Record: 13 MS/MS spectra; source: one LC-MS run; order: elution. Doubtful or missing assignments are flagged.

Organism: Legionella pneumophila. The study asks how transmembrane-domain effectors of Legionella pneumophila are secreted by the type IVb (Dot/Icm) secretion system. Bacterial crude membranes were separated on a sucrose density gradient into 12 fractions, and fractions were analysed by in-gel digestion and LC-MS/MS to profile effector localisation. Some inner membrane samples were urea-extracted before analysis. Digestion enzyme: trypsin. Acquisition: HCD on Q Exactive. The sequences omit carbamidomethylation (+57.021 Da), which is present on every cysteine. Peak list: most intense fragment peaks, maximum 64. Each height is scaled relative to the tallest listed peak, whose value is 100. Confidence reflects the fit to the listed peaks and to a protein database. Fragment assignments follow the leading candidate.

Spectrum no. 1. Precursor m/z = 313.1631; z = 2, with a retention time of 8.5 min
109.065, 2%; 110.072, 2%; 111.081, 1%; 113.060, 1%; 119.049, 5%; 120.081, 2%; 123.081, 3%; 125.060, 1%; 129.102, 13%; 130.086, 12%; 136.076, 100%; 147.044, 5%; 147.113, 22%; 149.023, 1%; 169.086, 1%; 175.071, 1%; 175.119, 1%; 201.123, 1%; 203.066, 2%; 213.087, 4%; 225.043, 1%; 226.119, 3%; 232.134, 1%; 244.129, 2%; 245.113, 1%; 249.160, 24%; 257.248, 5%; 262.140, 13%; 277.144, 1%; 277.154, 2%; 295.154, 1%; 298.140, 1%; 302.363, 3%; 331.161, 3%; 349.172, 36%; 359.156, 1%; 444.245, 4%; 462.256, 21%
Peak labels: no ion series assigned
Likeliest peptide: no confident match

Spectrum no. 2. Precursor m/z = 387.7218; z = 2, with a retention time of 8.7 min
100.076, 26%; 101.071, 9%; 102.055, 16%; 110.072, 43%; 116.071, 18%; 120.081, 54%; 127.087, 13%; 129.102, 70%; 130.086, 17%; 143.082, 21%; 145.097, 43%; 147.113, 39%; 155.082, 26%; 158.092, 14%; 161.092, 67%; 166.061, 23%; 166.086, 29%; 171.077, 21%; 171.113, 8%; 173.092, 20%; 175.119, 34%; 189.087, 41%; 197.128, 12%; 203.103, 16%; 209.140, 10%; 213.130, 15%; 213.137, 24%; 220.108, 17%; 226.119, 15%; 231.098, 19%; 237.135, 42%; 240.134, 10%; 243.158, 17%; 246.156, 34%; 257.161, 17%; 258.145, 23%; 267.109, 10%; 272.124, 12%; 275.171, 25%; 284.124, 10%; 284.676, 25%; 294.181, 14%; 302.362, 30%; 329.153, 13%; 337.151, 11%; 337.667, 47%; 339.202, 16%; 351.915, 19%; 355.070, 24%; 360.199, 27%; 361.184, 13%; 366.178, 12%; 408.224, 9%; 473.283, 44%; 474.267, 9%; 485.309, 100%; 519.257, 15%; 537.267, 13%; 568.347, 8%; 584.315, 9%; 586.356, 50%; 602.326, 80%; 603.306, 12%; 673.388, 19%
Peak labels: 147.113 -> y1 +K, 275.171 -> y2 +Q, 485.309 -> y4 +PI, 243.158 -> y4²⁺, 586.356 -> y5 +T, 673.388 -> y6 +S, 189.087 -> b2 +TS, 129.102 -> y1-H2O, 130.086 -> y1-NH3, 257.161 -> y2-H2O, 258.145 -> y2-NH3, 568.347 -> y5-H2O, 284.676 -> y5-H2O²⁺, 171.077 -> b2-H2O, 272.124 -> b3-H2O, 161.092 -> a2, 339.202 -> int. PIQ, 101.071 -> Q immonium
Likeliest peptide: TSTPIQK [90%]

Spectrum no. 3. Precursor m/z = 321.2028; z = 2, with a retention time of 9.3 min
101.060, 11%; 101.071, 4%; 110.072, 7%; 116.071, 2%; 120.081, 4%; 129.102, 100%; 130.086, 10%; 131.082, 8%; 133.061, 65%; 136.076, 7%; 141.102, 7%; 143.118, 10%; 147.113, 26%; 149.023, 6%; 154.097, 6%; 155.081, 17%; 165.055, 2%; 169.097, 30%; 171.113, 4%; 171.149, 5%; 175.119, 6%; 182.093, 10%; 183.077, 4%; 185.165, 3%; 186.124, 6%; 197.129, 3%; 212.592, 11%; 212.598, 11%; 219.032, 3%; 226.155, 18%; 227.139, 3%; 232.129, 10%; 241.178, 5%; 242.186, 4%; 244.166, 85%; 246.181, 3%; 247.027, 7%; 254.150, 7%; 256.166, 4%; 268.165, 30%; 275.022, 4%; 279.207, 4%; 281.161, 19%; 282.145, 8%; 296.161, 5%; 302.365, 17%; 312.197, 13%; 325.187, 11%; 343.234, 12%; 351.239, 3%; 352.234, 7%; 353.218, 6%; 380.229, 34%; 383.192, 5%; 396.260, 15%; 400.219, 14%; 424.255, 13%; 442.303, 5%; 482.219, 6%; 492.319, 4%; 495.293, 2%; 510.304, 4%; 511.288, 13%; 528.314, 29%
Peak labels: 147.113 -> y1 +K, 528.314 -> y6, 256.166 -> b3 +IAA, 424.255 -> b5 +AP, 495.293 -> b6 +A, 129.102 -> y1-H2O, 130.086 -> y1-NH3, 511.288 -> y6-NH3, 396.260 -> a5, 312.197 -> precursor-H2O²⁺
Likeliest peptide: IAAAPAK [45%]

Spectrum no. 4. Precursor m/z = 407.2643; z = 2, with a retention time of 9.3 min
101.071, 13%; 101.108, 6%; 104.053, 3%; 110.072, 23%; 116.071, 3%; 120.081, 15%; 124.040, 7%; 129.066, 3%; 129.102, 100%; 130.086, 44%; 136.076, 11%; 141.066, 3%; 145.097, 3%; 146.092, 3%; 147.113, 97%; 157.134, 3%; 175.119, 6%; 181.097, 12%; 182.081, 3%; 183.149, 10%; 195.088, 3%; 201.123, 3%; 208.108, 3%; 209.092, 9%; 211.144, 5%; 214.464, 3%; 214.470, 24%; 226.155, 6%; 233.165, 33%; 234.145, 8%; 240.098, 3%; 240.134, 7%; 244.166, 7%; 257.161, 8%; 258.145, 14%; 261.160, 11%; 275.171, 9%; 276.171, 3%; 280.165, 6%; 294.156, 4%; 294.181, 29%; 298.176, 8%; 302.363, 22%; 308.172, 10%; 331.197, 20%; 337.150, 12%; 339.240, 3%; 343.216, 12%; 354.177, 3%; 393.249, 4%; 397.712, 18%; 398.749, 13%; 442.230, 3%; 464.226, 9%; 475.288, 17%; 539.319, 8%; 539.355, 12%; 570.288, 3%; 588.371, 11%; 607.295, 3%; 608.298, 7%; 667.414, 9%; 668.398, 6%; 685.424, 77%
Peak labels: no ion series assigned
Likeliest peptide: unknown

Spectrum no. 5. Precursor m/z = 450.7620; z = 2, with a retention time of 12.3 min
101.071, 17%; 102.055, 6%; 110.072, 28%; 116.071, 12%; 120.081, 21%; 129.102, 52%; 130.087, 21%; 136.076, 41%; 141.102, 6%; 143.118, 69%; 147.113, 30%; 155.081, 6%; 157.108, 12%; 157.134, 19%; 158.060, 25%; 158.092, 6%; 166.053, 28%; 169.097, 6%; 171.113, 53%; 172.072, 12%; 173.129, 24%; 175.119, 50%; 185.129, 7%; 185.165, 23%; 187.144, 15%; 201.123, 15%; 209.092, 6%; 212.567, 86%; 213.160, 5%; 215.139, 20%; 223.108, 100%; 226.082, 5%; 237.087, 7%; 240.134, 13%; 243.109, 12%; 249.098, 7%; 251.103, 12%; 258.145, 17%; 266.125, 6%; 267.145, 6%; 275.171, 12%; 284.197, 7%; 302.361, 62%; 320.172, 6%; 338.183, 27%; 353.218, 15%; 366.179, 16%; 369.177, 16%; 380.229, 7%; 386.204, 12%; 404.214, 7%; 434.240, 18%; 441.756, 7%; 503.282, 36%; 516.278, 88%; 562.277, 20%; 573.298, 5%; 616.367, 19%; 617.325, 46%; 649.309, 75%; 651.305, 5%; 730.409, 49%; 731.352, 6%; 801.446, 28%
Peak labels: 147.113 -> y1 +K, 516.278 -> y5, 617.325 -> y6 +T, 730.409 -> y7 +I, 801.446 -> y8 +A, 171.113 -> b2 +VA, 284.197 -> b3 +I, 129.102 -> y1-H2O, 130.087 -> y1-NH3, 201.123 -> y2-NH3, 143.118 -> a2, 441.756 -> precursor-H2O²⁺
Likeliest peptide: VAITPNSAK [90%]

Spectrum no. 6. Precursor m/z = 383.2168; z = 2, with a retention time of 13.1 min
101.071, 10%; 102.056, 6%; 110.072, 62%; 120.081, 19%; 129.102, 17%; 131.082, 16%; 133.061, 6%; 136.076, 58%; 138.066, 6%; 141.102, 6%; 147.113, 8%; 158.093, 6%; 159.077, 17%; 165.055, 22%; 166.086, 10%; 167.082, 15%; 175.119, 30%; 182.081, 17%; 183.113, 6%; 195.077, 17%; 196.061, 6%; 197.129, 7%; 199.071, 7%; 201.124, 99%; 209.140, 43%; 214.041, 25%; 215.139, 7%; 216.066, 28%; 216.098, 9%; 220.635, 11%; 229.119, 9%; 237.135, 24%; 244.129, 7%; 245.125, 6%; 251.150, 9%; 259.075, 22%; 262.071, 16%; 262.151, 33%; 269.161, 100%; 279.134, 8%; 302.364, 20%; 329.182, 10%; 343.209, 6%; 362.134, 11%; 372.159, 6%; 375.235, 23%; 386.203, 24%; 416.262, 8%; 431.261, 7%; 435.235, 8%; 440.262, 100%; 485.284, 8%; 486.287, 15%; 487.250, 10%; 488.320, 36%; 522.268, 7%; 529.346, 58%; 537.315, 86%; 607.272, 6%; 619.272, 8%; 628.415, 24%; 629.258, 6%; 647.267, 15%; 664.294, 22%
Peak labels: 175.119 -> y1 +R, 343.209 -> y3 +AP, 440.262 -> y4 +P, 220.635 -> y4²⁺, 537.315 -> y5 +P, 269.161 -> y5²⁺, 229.119 -> b2 +DI, 158.093 -> y1-NH3, 201.124 -> a2
Likeliest peptide: DIPPAPR [30%]

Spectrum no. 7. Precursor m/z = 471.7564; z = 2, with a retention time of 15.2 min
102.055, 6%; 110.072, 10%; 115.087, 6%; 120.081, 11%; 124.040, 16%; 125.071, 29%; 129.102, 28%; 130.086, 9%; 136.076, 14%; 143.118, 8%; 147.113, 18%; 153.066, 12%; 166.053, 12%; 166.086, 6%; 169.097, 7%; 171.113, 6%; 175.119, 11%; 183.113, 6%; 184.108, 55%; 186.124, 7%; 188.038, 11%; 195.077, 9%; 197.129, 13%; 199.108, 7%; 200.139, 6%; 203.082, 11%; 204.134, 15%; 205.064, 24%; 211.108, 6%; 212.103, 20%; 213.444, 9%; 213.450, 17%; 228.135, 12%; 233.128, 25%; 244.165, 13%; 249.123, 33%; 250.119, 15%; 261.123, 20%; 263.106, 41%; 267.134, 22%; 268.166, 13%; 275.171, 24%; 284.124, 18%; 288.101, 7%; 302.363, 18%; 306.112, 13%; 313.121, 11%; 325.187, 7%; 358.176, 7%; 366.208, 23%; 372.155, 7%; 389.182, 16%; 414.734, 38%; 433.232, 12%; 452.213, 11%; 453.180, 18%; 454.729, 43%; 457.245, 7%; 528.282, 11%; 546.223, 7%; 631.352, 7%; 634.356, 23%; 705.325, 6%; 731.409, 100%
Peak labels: 147.113 -> y1 +K, 204.134 -> y2 +G, 275.171 -> y3 +A, 634.356 -> y6 +YPV, 731.409 -> y7 +P, 366.208 -> y7²⁺, 414.734 -> y8²⁺ +P, 212.103 -> b2 +NP, 129.102 -> y1-H2O, 130.086 -> y1-NH3, 186.124 -> y2-H2O, 195.077 -> b2-NH3, 184.108 -> a2, 228.135 -> int. VAG, 268.166 -> int. PVA, 325.187 -> int. PVAG, 358.176 -> int. PPY, 457.245 -> int. PYPV, 528.282 -> int. PYPVA, 136.076 -> Y immonium
Likeliest peptide: NPPYPVAGK [95%]

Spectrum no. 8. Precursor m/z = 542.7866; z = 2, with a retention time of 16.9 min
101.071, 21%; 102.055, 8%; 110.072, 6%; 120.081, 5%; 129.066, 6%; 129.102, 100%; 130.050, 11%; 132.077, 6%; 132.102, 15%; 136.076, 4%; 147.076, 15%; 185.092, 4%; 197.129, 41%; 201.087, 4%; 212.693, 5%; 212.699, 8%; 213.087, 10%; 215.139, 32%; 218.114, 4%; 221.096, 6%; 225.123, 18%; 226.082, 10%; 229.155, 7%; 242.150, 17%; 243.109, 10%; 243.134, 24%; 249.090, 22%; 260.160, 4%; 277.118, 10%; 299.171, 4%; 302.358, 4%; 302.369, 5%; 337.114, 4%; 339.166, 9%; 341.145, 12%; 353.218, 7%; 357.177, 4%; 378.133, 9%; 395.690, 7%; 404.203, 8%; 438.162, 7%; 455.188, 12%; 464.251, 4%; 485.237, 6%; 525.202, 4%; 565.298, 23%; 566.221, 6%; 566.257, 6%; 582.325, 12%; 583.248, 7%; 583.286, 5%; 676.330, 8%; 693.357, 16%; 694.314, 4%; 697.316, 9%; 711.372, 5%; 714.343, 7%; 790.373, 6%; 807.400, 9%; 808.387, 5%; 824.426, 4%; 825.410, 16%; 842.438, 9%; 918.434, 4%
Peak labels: no ion series assigned
Likeliest peptide: unknown

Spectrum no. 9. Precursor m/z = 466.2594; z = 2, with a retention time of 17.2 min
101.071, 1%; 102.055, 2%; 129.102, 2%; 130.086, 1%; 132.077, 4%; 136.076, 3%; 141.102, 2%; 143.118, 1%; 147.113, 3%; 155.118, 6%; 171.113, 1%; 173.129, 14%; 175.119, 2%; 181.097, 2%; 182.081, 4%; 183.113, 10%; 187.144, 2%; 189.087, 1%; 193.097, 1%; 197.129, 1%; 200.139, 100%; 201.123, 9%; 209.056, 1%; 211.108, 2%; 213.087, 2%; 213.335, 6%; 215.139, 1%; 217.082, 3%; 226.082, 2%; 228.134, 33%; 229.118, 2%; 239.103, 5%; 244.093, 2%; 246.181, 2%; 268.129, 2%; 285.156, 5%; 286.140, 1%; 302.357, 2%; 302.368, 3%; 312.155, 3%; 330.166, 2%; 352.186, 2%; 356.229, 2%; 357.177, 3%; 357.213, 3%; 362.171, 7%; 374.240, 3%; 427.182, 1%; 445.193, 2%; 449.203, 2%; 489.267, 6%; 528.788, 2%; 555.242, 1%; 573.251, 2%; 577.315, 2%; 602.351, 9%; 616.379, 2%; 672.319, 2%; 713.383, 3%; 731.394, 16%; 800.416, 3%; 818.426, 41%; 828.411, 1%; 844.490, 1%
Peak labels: 147.113 -> y1 +K, 246.181 -> y2 +V, 374.240 -> y3 +Q, 489.267 -> y4 +D, 602.351 -> y5 +L, 731.394 -> y6 +E, 818.426 -> y7 +S, 201.123 -> b2 +IS, 330.166 -> b3 +E, 129.102 -> y1-H2O, 130.086 -> y1-NH3, 356.229 -> y3-H2O, 357.213 -> y3-NH3, 713.383 -> y6-H2O, 800.416 -> y7-H2O, 183.113 -> b2-H2O, 312.155 -> b3-H2O, 173.129 -> a2, 357.177 -> int. LDQ, 445.193 -> int. SELD, 101.071 -> Q immonium, 102.055 -> E immonium
Likeliest peptide: ISELDQVK [99%]

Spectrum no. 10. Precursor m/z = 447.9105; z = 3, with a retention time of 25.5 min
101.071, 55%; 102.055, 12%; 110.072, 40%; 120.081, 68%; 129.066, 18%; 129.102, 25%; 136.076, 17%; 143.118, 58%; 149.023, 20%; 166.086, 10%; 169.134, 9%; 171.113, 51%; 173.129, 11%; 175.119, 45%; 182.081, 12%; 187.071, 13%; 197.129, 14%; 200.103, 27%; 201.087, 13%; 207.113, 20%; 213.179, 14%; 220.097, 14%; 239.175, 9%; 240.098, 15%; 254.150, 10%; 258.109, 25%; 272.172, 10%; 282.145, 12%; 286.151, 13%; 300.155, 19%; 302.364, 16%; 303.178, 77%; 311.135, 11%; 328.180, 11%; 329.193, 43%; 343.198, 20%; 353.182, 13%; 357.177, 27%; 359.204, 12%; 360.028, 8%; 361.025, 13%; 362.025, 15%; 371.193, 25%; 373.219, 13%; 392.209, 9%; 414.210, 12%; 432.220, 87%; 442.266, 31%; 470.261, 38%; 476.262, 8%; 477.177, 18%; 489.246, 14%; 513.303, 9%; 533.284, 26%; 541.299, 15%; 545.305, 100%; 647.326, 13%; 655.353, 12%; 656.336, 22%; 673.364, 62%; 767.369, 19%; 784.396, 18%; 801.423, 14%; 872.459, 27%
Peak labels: no ion series assigned
Likeliest peptide: unassigned

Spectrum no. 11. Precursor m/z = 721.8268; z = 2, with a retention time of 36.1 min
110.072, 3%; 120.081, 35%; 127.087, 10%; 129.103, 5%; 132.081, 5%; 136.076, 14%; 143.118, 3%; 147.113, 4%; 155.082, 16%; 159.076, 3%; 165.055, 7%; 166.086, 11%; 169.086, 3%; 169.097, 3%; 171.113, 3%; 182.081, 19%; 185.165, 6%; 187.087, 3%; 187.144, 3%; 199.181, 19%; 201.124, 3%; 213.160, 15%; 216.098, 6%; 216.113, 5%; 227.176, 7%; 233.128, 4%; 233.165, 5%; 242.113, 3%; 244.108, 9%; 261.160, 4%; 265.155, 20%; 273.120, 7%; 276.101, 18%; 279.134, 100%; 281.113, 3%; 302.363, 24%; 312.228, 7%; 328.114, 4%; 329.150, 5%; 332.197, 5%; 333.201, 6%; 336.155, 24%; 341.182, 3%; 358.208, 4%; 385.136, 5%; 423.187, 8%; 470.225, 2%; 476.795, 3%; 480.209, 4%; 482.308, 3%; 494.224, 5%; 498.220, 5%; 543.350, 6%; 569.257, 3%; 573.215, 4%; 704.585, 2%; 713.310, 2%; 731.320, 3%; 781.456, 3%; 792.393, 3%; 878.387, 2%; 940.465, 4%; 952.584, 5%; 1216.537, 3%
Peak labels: no ion series assigned
Likeliest peptide: not identified

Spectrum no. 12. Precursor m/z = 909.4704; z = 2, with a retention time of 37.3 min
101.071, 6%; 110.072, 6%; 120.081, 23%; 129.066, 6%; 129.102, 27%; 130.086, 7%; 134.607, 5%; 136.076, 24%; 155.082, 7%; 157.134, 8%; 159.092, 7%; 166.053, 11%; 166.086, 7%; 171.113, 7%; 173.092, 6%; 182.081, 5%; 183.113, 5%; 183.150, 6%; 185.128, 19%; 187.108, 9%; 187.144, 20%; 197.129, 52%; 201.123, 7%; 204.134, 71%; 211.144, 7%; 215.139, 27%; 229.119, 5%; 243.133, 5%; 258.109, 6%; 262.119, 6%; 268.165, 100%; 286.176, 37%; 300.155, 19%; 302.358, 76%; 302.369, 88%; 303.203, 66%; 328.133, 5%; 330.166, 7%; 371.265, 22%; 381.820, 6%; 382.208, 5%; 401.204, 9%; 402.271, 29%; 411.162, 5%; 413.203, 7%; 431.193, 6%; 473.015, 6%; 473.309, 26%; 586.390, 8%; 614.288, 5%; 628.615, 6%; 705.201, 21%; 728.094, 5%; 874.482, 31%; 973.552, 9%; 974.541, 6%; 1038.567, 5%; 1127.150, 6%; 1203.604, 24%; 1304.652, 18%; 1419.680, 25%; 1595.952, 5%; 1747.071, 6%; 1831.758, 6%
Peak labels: 204.134 -> y2 +GK, 303.203 -> y3 +V, 402.271 -> y4 +V, 473.309 -> y5 +A, 586.390 -> y6 +L, 874.482 -> y8 +CQ, 973.552 -> y9 +V, 1203.604 -> y11 +DD, 1304.652 -> y12 +T, 1419.680 -> y13 +D, 215.139 -> b2 +LT, 286.176 -> b3 +A, 129.102 -> y1-H2O, 130.086 -> y1-NH3, 187.108 -> y2-NH3, 197.129 -> b2-H2O, 268.165 -> b3-H2O, 187.144 -> a2, 155.082 -> int. TA-H2O, 157.134 -> int. AL-CO, 171.113 -> int. AV, 173.092 -> int. TA, 185.128 -> int. AL, 201.123 -> int. LD-CO, 229.119 -> int. LD, 300.155 -> int. ALD, 330.166 -> int. LDT, 401.204 -> int. TALD, 101.071 -> Q immonium
Likeliest peptide: LTALDTDDVCQLAVVGK [99%]

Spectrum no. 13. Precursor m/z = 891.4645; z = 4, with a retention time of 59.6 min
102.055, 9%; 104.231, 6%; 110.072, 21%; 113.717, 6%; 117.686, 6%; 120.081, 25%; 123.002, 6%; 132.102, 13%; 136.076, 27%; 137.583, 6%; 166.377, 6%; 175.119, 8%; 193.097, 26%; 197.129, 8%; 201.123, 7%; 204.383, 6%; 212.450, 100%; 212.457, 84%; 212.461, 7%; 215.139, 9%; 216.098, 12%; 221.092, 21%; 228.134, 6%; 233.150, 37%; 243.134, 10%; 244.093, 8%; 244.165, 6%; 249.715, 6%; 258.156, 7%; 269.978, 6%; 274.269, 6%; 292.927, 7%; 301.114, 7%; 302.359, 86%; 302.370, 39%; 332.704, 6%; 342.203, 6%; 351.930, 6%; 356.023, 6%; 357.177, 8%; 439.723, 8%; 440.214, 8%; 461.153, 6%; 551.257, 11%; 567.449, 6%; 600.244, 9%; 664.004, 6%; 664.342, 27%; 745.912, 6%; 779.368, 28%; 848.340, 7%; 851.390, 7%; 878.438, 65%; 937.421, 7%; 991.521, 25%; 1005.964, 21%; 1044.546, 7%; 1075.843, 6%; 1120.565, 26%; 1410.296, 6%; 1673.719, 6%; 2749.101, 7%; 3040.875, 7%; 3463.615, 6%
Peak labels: no ion series assigned
Likeliest peptide: unidentified